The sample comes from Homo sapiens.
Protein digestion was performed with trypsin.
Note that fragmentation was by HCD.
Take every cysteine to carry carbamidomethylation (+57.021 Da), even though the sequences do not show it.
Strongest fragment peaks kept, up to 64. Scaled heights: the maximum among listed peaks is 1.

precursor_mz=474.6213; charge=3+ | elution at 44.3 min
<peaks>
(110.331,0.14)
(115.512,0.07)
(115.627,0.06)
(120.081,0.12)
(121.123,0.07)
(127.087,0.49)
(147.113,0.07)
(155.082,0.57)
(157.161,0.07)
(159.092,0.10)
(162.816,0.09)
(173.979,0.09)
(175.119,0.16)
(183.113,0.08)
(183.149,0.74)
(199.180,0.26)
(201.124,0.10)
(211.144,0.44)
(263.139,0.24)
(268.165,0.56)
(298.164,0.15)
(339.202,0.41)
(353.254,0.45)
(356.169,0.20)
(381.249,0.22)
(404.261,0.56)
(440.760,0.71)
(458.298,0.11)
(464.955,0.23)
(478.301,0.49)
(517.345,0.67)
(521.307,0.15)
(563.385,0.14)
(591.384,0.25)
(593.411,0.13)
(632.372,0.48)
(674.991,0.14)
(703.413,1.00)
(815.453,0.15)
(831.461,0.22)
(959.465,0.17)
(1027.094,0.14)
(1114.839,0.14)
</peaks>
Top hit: GPILPLQAN(deam)LTRK
Confidence: firm, 99%
Modified residues: deamidation on N9; Chemical formula: C64H112N18O18; Precursor mass error: +1.3 ppm; Cleavages seen: 10 of 12; From protein: Cyclic AMP-responsive element-binding protein 3 (CREB3, O43889); Protein positions: 340-352; Neutral mass: 1420.842 Da; Residues the ladder does not order: G1-P2, T11-R12
Annotated peaks: 127.087: a2, 147.113: y1, 155.082: b2, 183.149: internal-PI-CO, 211.144: internal-PI, 268.165: b3, 339.202: internal-PLQ, 353.254: a4, 381.249: b4, 404.261: y3, 478.301: b5, 517.345: y4, 521.307: y9 2+, 591.384: b6, 632.372: y5, 703.413: y6, 831.461: y7